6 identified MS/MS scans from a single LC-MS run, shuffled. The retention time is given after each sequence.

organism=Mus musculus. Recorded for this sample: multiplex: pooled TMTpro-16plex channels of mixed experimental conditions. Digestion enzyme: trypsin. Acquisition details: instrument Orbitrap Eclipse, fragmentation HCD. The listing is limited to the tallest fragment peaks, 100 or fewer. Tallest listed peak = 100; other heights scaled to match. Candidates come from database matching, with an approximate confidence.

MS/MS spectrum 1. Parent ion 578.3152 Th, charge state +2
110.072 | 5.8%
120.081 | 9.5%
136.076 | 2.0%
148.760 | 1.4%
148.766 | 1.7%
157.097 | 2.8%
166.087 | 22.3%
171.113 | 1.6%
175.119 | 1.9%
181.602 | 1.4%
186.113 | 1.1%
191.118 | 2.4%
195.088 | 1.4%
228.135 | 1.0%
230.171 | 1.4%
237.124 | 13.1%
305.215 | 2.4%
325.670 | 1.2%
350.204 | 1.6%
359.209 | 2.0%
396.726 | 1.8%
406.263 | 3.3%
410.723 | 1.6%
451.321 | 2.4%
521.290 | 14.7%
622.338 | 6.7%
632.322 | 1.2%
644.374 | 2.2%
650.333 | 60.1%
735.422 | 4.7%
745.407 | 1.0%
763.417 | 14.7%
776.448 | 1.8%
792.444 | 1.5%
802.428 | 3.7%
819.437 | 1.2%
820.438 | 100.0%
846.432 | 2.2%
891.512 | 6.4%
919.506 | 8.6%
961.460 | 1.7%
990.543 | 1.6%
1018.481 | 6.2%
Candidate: [TMTpro]-TDEIGVAF
Conf.: confident, 99%
Labelled peaks:
m/z 820.438: b5
m/z 650.333: b3
m/z 166.087: y1
m/z 763.417: b4
m/z 521.290: b2
m/z 237.124: y2
m/z 120.081: imm F
m/z 919.506: b6
m/z 622.338: a3
m/z 891.512: a6
m/z 735.422: a4
m/z 802.428: b5-H2O
m/z 406.263: b1
m/z 157.097: internal-GV
m/z 305.215: tag ion
m/z 990.543: b7
m/z 171.113: internal-IG
m/z 792.444: a5
m/z 632.322: b3-H2O
m/z 228.135: internal-GVA
m/z 745.407: b4-H2O
Eluted at 40.9 min

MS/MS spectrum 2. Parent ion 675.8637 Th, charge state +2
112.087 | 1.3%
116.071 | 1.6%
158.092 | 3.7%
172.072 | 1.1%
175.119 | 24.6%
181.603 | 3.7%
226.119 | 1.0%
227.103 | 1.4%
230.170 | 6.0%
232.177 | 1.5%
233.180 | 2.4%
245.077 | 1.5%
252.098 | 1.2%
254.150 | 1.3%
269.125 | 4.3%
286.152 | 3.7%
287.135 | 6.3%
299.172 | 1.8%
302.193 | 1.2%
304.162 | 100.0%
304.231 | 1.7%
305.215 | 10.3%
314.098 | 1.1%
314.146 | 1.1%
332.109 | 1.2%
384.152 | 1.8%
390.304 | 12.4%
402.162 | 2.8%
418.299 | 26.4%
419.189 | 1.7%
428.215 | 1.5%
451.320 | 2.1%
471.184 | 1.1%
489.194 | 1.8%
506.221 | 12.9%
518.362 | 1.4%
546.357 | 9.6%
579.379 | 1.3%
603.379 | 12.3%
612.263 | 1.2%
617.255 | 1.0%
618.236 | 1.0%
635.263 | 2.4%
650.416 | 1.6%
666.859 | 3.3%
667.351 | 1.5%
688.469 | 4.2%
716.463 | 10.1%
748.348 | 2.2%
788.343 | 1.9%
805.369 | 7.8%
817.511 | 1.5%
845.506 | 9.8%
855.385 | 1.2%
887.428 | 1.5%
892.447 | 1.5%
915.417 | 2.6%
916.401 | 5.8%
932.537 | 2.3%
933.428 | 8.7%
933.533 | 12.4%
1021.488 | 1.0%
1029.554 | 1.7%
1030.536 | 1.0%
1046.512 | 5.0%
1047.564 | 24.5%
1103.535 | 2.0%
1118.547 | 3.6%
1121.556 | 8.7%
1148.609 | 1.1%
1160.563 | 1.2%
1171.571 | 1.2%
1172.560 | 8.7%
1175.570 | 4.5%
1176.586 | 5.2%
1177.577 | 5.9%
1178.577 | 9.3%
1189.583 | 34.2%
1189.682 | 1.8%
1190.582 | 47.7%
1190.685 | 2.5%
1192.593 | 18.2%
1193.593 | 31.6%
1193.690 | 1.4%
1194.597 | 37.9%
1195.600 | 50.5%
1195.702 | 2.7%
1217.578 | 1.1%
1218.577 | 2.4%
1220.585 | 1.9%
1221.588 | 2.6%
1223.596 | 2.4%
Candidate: [TMTpro]-LQGLESDER
Conf.: confident, 99%
Labelled peaks:
m/z 304.162: y2
m/z 418.299: b1
m/z 175.119: y1
m/z 1047.564: b7
m/z 506.221: y4
m/z 390.304: a1
m/z 603.379: b3
m/z 305.215: tag ion
m/z 716.463: b4
m/z 845.506: b5
m/z 546.357: b2
m/z 933.428: y8
m/z 805.369: y7
m/z 287.135: y2-NH3
m/z 916.401: y8-NH3
m/z 688.469: a4
m/z 286.152: y2-H2O
m/z 158.092: y1-NH3
m/z 666.859: p-H2O^2+
m/z 402.162: y3-NH3
m/z 915.417: y8-H2O
m/z 635.263: y5
m/z 932.537: b6
m/z 748.348: y6
m/z 788.343: y7-NH3
m/z 489.194: y4-NH3
m/z 299.172: internal-QGL
m/z 419.189: y3
m/z 1029.554: b7-H2O
m/z 817.511: a5
m/z 245.077: internal-DE
m/z 428.215: internal-QGLE
m/z 667.351: p-NH3^2+
m/z 518.362: a2
m/z 112.087: imm R-NH3
m/z 332.109: internal-ESD
m/z 314.098: internal-ESD-H2O
m/z 617.255: y5-H2O
m/z 1030.536: b7-NH3
m/z 618.236: y5-NH3
Eluted at 10.4 min

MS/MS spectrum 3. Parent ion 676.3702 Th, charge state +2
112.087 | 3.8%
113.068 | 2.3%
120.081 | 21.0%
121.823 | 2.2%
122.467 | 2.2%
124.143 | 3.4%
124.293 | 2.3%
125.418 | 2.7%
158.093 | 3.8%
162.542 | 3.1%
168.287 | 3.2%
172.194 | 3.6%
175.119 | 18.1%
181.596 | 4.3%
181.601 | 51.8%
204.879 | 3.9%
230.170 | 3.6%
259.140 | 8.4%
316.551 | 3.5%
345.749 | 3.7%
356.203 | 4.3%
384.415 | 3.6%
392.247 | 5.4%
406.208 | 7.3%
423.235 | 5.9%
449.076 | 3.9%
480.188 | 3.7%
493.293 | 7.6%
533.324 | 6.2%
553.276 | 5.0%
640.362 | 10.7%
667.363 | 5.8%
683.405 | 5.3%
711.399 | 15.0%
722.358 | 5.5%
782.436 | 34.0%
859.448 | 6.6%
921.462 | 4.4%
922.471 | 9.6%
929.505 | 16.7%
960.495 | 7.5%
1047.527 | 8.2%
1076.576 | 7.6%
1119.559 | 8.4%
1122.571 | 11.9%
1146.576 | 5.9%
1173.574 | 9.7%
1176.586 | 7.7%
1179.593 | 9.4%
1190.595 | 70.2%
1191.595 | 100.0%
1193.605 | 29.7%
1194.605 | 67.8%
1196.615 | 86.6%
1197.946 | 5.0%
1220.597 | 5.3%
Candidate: [TMTpro]-STFAAFFTR
Conf.: confident, 99%
Labelled peaks:
m/z 782.436: b5
m/z 120.081: imm F
m/z 175.119: y1
m/z 929.505: b6
m/z 711.399: b4
m/z 640.362: b3
m/z 259.140: y2-NH3
m/z 1076.576: b7
m/z 493.293: b2
m/z 960.495: y8
m/z 406.208: y3-NH3
m/z 859.448: y7
m/z 423.235: y3
m/z 667.363: p-H2O^2+
m/z 392.247: b1
m/z 683.405: a4
m/z 553.276: y4-NH3
m/z 112.087: imm R-NH3
m/z 158.093: y1-NH3
Eluted at 47.0 min

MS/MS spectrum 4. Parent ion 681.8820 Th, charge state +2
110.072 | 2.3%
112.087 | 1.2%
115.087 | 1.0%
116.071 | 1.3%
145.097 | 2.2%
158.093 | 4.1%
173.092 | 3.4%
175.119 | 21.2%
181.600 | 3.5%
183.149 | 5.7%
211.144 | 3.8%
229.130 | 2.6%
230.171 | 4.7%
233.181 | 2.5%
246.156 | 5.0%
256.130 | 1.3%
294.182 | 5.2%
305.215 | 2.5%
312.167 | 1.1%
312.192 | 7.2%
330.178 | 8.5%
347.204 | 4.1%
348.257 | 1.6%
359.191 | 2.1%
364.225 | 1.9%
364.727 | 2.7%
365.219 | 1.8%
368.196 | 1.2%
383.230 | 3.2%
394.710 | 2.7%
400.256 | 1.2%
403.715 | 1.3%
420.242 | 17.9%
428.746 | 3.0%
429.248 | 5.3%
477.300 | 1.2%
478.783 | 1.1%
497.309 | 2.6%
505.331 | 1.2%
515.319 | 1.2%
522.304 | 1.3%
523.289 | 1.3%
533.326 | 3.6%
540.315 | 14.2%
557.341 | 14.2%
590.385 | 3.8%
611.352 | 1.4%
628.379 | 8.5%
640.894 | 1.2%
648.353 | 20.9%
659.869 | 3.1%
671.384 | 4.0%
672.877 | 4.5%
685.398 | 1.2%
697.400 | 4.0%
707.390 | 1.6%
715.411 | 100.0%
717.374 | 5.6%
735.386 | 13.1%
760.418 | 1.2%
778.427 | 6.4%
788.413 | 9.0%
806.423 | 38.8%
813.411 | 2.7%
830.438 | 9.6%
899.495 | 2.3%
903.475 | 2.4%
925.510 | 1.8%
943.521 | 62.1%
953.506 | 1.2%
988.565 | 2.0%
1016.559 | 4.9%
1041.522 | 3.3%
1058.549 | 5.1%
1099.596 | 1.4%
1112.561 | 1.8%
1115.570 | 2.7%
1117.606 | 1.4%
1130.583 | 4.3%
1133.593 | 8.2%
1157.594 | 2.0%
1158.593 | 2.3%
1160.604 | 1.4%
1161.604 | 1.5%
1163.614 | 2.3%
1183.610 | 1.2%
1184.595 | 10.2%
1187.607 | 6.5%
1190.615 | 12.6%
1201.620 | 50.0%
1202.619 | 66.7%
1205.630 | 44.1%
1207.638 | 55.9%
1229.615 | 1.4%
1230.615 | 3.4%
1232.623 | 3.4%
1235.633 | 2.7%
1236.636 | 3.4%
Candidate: [TMTpro]-DIDSAPITAR
Conf.: confident, 99%
Labelled peaks:
m/z 715.411: y7
m/z 943.521: y9
m/z 806.423: b5
m/z 175.119: y1
m/z 648.353: b3
m/z 420.242: b1
m/z 540.315: y5-NH3
m/z 557.341: y5
m/z 735.386: b4
m/z 830.438: y8
m/z 788.413: b5-H2O
m/z 628.379: y6
m/z 330.178: y3-NH3
m/z 312.192: internal-PIT
m/z 778.427: a5
m/z 183.149: internal-PI-CO
m/z 717.374: b4-H2O
m/z 294.182: internal-PIT-H2O
m/z 246.156: y2
m/z 1016.559: b7
m/z 672.877: p-H2O^2+
m/z 347.204: y3
m/z 158.093: y1-NH3
m/z 697.400: y7-H2O
m/z 211.144: internal-PI
m/z 533.326: b2
m/z 173.092: internal-TA
m/z 383.230: internal-APIT
m/z 813.411: y8-NH3
m/z 229.130: y2-NH3
m/z 305.215: tag ion
m/z 903.475: b6
m/z 145.097: internal-TA-CO
m/z 988.565: a7
m/z 925.510: y9-H2O
m/z 707.390: a4
m/z 1099.596: b8-H2O
m/z 1117.606: b8
m/z 611.352: y6-NH3
m/z 256.130: internal-SAP
m/z 515.319: b2-H2O
m/z 505.331: a2
m/z 112.087: imm R-NH3
Eluted at 10.4 min

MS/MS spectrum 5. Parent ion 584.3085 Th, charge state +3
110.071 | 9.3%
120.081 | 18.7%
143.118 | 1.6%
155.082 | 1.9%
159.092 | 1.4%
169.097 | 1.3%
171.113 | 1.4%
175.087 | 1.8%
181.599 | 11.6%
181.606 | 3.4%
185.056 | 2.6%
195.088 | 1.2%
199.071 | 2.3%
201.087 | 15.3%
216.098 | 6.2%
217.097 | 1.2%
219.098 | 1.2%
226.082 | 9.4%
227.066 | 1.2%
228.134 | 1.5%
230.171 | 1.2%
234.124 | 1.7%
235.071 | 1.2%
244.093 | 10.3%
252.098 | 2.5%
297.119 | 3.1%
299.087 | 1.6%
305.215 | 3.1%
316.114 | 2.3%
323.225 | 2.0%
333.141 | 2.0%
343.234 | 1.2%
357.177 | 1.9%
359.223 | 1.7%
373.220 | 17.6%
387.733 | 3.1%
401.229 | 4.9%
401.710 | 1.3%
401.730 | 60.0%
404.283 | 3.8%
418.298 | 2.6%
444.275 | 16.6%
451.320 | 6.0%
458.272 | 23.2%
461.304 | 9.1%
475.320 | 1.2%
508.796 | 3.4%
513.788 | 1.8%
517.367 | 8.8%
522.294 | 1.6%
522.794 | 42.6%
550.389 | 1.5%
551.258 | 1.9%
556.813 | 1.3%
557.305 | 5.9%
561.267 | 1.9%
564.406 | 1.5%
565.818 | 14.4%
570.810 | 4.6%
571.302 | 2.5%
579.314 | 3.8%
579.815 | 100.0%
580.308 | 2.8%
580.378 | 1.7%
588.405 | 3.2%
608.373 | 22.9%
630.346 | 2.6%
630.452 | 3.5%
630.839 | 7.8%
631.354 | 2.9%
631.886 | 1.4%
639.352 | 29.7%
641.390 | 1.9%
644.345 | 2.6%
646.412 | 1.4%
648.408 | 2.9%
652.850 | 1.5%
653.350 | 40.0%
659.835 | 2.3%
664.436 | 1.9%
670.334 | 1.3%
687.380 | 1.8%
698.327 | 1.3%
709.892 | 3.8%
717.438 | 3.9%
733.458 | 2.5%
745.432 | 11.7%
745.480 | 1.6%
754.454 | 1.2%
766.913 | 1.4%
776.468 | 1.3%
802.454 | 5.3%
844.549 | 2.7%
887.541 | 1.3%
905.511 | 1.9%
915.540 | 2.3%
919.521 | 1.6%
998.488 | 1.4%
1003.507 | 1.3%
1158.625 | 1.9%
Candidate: [TMTpro]-GVFHGIENFINEA
Conf.: confident, 99%
Labelled peaks:
m/z 579.815: b8^2+
m/z 401.730: b5^2+
m/z 522.794: b7^2+
m/z 653.350: b9^2+
m/z 458.272: b6^2+
m/z 608.373: b3
m/z 120.081: imm F
m/z 373.220: b4^2+
m/z 201.087: y2-H2O
m/z 745.432: b4
m/z 244.093: internal-EN
m/z 226.082: internal-EN-H2O
m/z 110.071: imm H
m/z 461.304: b2
m/z 216.098: internal-EN-CO
m/z 802.454: b5
m/z 570.810: b8-H2O^2+
m/z 717.438: a4
m/z 709.892: b10^2+
m/z 305.215: tag ion
m/z 644.345: b9-H2O^2+
m/z 571.302: b8-NH3^2+
m/z 915.540: b6
m/z 316.114: y3-NH3
m/z 333.141: y3
m/z 357.177: internal-IEN
m/z 1158.625: b8
m/z 513.788: b7-H2O^2+
m/z 580.378: a3
m/z 143.118: internal-GI-CO
m/z 228.134: internal-IN
m/z 766.913: b11^2+
m/z 171.113: internal-GI
m/z 887.541: a6
m/z 195.088: internal-HG
m/z 219.098: y2
Eluted at 62.2 min

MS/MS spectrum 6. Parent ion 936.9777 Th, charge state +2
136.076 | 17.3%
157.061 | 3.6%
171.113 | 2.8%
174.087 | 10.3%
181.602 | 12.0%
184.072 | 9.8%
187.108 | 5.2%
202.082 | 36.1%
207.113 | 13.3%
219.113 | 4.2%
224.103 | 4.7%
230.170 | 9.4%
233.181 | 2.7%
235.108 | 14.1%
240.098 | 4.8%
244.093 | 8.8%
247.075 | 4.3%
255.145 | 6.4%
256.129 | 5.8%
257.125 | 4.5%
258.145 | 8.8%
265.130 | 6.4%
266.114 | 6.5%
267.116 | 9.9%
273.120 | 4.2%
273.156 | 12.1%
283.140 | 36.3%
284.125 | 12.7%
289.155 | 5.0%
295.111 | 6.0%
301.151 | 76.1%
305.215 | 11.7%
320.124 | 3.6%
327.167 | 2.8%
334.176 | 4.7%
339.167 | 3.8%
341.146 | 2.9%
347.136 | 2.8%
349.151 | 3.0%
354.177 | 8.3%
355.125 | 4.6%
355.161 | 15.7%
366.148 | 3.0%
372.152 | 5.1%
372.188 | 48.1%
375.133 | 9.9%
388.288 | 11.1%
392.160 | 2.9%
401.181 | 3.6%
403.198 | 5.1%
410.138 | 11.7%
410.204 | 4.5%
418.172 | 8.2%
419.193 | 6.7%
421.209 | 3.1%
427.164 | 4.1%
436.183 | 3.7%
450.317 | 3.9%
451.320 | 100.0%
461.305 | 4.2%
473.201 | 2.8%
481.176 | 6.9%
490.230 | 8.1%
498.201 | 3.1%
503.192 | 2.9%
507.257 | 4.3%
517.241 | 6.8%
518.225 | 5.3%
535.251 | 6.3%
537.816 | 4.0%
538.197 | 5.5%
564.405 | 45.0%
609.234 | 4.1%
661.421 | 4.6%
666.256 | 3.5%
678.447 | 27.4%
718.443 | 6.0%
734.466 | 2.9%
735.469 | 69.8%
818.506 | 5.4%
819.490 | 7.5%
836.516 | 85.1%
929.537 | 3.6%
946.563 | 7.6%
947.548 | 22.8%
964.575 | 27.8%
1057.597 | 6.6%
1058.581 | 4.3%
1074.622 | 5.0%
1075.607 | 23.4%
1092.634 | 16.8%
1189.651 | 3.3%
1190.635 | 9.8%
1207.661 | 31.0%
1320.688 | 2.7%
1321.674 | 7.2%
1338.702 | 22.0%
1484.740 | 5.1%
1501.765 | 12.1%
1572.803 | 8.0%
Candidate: NSVAYMDQQTGNLK[TMTpro]
Conf.: confident, 99%
Labelled peaks:
m/z 451.320: y1
m/z 836.516: y5
m/z 301.151: b3
m/z 735.469: y4
m/z 372.188: b4
m/z 564.405: y2
m/z 283.140: b3-H2O
m/z 202.082: b2
m/z 1207.661: y8
m/z 964.575: y6
m/z 678.447: y3
m/z 1075.607: y7-NH3
m/z 947.548: y6-NH3
m/z 1338.702: y9
m/z 136.076: imm Y
m/z 1092.634: y7
m/z 355.161: b4-NH3
m/z 235.108: internal-AY
m/z 207.113: internal-AY-CO
m/z 284.125: b3-NH3
m/z 273.156: a3
m/z 1501.765: y10
m/z 410.138: internal-YMD
m/z 305.215: tag ion
m/z 174.087: a2
m/z 375.133: internal-MDQ
m/z 267.116: internal-YM-CO
m/z 1190.635: y8-NH3
m/z 184.072: b2-H2O
m/z 244.093: internal-DQ
m/z 258.145: internal-SVA
m/z 354.177: b4-H2O
m/z 1572.803: y11
m/z 946.563: y6-H2O
m/z 819.490: y5-NH3
m/z 1321.674: y9-NH3
m/z 481.176: internal-AYMD
m/z 517.241: b5-H2O
m/z 535.251: b5
m/z 295.111: internal-YM
m/z 718.443: y4-NH3
m/z 538.197: internal-YMDQ
m/z 818.506: y5-H2O
m/z 518.225: b5-NH3
m/z 187.108: internal-SV
m/z 372.152: internal-DQQ
m/z 1484.740: y10-NH3
m/z 1074.622: y7-H2O
m/z 334.176: internal-VAY
m/z 661.421: y3-NH3
m/z 257.125: internal-QQ
m/z 247.075: internal-MD
m/z 507.257: a5
m/z 273.120: internal-TGN
m/z 537.816: y7-H2O^2+
m/z 401.181: internal-QTGN
m/z 1189.651: y8-H2O
m/z 421.209: internal-SVAY
m/z 366.148: internal-AYM
m/z 503.192: internal-MDQQ
m/z 473.201: internal-DQQT
m/z 171.113: internal-VA
m/z 1320.688: y9-H2O
Eluted at 11.6 min